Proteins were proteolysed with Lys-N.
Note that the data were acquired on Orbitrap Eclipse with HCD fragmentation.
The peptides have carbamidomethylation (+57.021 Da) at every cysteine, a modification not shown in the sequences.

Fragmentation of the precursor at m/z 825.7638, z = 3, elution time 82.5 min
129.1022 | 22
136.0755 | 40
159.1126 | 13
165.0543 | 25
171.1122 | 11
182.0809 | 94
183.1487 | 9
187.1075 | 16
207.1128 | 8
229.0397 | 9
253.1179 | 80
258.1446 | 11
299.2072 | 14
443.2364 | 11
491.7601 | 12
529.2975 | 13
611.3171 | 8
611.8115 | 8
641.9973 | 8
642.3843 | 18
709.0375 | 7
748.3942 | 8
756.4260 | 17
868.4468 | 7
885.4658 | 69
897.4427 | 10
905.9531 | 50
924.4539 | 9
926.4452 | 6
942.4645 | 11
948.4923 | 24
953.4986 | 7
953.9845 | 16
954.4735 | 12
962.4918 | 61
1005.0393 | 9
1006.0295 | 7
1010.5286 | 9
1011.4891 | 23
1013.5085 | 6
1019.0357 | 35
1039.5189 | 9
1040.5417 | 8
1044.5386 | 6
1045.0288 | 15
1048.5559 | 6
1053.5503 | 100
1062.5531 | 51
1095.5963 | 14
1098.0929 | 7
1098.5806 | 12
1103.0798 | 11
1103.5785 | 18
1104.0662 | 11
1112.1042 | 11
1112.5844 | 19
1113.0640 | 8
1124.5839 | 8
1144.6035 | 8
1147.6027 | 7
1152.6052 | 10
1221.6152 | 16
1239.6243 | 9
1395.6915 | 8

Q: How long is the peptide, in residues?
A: Residues: 22.

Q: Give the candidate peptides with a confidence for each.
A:
1) KAVTELNEPLSNEDRNLLSVAY	confident, 99%

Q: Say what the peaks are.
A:
ion	m/z
b19-H2O++	1053.5503
y1	182.0809
y2	253.1179
b8	885.4658
b17++	962.4918
b19++	1062.5531
b16++	905.9531
immonium Y	136.0755
b18++	1019.0357
b20-NH3++	1103.5785
b6	642.3843
b7	756.4260
SV internal	187.1075
b17-NH3++	953.9845
b3	299.2072
b10	1095.5963
SV-CO internal	159.1126
b5	529.2975
b9++	491.7601
b8++	443.2364
AV internal	171.1122
b20-H2O++	1103.0798
SVA internal	258.1446
b16-NH3++	897.4427
b18-NH3++	1010.5286
b21++	1147.6027
b8-NH3	868.4468

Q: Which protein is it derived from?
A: 14-3-3 protein eta (YWHAH, Q04917), residues 28 to 49.

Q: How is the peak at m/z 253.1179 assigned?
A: m/z 253.1179 is labelled y2, which refers to the last 2 residues (AY), charge 1+.

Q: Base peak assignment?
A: The ion observed at m/z 1053.5503 is b19-H2O++. It represents the first 19 residues (KAVTELNEPLSNEDRNLLS), charge 2+ after loss of water.

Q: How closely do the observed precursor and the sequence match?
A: Taking 825.7624 as the calculated m/z, the error equals +1.7 ppm.